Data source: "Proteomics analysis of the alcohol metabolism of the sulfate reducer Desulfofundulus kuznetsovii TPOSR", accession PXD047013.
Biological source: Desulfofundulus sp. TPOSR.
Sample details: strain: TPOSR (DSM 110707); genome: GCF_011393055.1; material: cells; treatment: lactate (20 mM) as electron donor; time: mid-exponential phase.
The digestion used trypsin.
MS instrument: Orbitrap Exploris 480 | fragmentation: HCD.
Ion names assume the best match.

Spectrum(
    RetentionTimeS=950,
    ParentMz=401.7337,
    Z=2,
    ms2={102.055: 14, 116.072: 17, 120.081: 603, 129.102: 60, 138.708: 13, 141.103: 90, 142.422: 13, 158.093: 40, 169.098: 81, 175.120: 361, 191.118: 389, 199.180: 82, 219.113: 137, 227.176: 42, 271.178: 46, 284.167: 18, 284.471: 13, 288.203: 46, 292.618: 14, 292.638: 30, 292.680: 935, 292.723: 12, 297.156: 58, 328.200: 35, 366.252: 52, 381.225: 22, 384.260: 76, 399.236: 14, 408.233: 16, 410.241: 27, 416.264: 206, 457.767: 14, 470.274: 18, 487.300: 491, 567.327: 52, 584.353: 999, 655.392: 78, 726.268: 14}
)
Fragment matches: 120.081 = imm(F); 141.103 = internal-AP-CO; 158.093 = y1-NH3; 169.098 = internal-AP; 175.120 = y1; 191.118 = a2; 219.113 = b2; 271.178 = y2-NH3; 284.167 = y5-NH3++; 288.203 = y2; 292.680 = y5++; 297.156 = internal-PAQ; 328.200 = y6++; 399.236 = y3-NH3; 410.241 = internal-PAQI; 416.264 = y3; 470.274 = y4-NH3; 487.300 = y4; 567.327 = y5-NH3; 584.353 = y5; 655.392 = y6
Candidate: FAPAQIR
Chance of being right: 99%
Alternative assignments: none
Chemical formula: C37H59N11O9
Monoisotopic mass: 801.4497 Da
Matched intensity: 90%
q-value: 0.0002